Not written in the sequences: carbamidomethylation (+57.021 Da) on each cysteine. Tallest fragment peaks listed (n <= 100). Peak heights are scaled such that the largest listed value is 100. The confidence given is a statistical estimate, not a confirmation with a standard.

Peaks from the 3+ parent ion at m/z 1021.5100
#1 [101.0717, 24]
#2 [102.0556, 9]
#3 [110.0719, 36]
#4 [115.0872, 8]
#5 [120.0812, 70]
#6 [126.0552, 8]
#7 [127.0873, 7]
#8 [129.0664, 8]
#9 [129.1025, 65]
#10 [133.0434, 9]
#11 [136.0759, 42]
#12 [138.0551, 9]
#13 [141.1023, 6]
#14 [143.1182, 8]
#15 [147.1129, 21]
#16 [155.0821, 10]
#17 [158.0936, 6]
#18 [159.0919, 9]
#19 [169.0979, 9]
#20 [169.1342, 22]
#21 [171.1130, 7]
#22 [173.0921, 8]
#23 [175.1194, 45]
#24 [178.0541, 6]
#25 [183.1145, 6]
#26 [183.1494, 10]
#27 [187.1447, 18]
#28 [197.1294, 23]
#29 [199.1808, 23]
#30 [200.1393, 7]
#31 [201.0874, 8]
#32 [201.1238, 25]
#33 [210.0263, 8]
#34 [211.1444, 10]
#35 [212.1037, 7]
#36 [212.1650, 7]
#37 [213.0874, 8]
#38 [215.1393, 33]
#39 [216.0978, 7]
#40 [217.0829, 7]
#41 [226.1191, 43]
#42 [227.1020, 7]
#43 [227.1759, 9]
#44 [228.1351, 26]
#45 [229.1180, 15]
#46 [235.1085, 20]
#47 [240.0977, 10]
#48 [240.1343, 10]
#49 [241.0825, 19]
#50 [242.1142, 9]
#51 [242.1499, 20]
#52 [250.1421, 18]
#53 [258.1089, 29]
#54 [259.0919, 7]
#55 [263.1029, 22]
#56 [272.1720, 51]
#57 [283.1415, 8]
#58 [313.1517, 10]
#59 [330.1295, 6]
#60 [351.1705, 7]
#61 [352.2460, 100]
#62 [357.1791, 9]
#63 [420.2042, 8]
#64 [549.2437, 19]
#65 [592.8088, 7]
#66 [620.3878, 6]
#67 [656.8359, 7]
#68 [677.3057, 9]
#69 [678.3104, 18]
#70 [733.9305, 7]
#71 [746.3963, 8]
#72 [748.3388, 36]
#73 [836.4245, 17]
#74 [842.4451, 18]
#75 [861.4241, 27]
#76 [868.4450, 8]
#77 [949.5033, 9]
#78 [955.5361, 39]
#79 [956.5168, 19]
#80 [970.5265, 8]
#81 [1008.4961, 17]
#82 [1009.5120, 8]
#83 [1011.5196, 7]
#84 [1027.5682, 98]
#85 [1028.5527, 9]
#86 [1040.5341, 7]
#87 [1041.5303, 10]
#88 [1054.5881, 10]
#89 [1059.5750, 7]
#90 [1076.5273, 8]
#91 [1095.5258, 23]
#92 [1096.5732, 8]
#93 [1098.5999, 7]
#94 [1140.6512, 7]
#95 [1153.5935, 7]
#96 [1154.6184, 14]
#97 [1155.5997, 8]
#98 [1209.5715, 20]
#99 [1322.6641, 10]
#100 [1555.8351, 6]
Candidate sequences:
1) KLNSGDNLIVEEAVQ[Deamidated]ELNSFLAQENMR, probability 80%
2) KLNSGDNLIVEEAVQELNSFLAQENMR via the M+1 peak, probability 15%
Labelled peaks (best match): [(175.1194, "y1"), (420.2042, "y3"), (549.2437, "y4"), (677.3057, "y5"), (748.3388, "y6"), (861.4241, "y7"), (1008.4961, "y8"), (1095.5258, "y9"), (1209.5715, "y10"), (1322.6641, "y11"), (842.4451, "b8"), (955.5361, "b9"), (1054.5881, "b10"), (656.8359, "b12 2+"), (158.0936, "y1-NH3"), (330.1295, "int EEA"), (357.1791, "int ELN"), (101.0717, "imm(Q)"), (102.0556, "imm(E)"), (120.0812, "imm(F)")]

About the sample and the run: Taxonomy: Homo sapiens. Sample details: material: peripheral blood mononuclear cells; treatment: inflammatory stimulation plus dexamethasone; extract: nuclear proteins; method: Q Exactive LC-MS/MS. Digestion was done with trypsin. Spectra were acquired by HCD fragmentation.